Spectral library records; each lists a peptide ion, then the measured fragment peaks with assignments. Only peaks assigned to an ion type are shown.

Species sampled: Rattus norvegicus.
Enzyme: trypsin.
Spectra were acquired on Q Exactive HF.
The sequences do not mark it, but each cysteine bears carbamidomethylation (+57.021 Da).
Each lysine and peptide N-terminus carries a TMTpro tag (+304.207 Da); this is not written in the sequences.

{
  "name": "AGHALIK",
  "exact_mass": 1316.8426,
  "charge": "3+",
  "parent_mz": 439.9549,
  "peaks": [[110.071, 618, "imm(H)"], [266.124, 14, "int. GHA"], [305.214, 60, "tag ion"], [348.256, 14, "a1"], [376.251, 74, "b1"], [405.278, 11, "a2"], [433.273, 559, "b2"], [451.320, 352, "y1"], [542.337, 554, "a3"], [564.404, 284, "y2"], [570.331, 999, "b3"], [613.374, 81, "a4"], [641.368, 378, "b4"], [677.488, 129, "y3"], [726.458, 35, "a5"], [748.525, 51, "y4"], [754.452, 66, "b5"]]
}
How sure: very strong, 99%

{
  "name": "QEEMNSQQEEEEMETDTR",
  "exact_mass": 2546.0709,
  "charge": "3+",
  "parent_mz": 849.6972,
  "peaks": [[158.092, 22, "y1-NH3"], [175.119, 100, "y1"], [276.167, 658, "y2"], [305.214, 83, "tag ion"], [330.141, 23, "int. NSQ"], [344.157, 27, "int. SQQ"], [369.140, 46, "int. QEE-H2O"], [387.151, 29, "int. QEE"], [391.193, 77, "y3"], [433.273, 196, "b1"], [492.241, 188, "y4"], [562.316, 284, "b2"], [621.283, 208, "y5"], [663.364, 92, "a3"], [673.346, 29, "b3-H2O"], [691.358, 999, "b3"], [752.323, 82, "y6"], [794.404, 45, "a4"], [822.398, 145, "b4"], [881.368, 58, "y7"], [936.441, 81, "b5"]]
}
How sure: very strong, 99%

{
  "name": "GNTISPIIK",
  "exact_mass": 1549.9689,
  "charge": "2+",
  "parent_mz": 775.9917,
  "peaks": [[298.176, 55, "int. ISP"], [305.215, 320, "tag ion"], [362.237, 177, "b1"], [448.284, 43, "a2"], [451.320, 999, "y1"], [476.279, 238, "b2"], [549.332, 185, "a3"], [559.316, 68, "b3-H2O"], [564.404, 635, "y2"], [577.327, 686, "b3"], [672.402, 117, "b4-H2O"], [677.489, 79, "y3"], [690.411, 935, "b4"], [759.432, 249, "b5-H2O"], [843.561, 54, "y5-H2O"], [861.573, 500, "y5"], [874.497, 71, "b6"], [959.586, 77, "a7"], [974.657, 57, "y6"], [987.581, 253, "b7"], [1072.671, 76, "a8"], [1100.664, 526, "b8"], [1189.749, 67, "y8"]]
}
How sure: very strong, 99%

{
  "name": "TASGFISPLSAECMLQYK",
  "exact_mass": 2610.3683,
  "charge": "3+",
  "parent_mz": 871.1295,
  "peaks": [[120.081, 89, "imm(F)"], [136.076, 28, "imm(Y)"], [159.076, 27, "int. AS"], [183.149, 98, "int. PL-CO"], [185.092, 20, "int. SP"], [201.087, 27, "int. AE"], [211.144, 74, "int. PL"], [264.084, 29, "int. CM-CO"], [270.108, 17, "int. SAE-H2O"], [280.166, 120, "int. ISP-H2O"], [288.119, 24, "int. SAE"], [290.080, 33, "int. EC"], [292.078, 43, "int. CM"], [298.176, 98, "int. ISP"], [305.214, 52, "tag ion"], [361.118, 29, "int. AEC"], [369.213, 20, "int. PLSA"], [385.208, 21, "int. SPLS"], [405.162, 30, "int. CML"], [406.262, 47, "b1"], [421.121, 16, "int. ECM"], [451.320, 413, "y1"], [477.299, 33, "b2"], [498.256, 81, "int. PLSAE"], [564.331, 53, "b3"], [614.383, 537, "y2"], [621.353, 156, "b4"], [658.286, 36, "int. PLSAEC"], [724.433, 61, "y3-H2O"], [725.415, 132, "y3-NH3"], [740.429, 104, "a5"], [742.442, 282, "y3"], [768.421, 484, "b5"], [853.512, 55, "a6"], [855.526, 198, "y4"], [881.505, 586, "b6"], [940.544, 40, "a7"], [950.527, 324, "b7-H2O"], [968.537, 999, "b7"], [986.566, 92, "y5"], [1047.580, 75, "b8-H2O"], [1065.590, 29, "b8"], [1129.571, 16, "y6-NH3"], [1146.598, 86, "y6"], [1150.682, 25, "a9"], [1178.675, 197, "b9"], [1247.696, 55, "b10-H2O"], [1265.708, 102, "b10"], [1275.641, 48, "y7"], [1318.733, 64, "b11-H2O"], [1336.745, 32, "b11"], [1346.679, 21, "y8"], [1433.710, 26, "y9"], [1465.785, 78, "b12"], [1625.818, 25, "b13"], [1643.844, 21, "y11"]]
}
How sure: very strong, 99%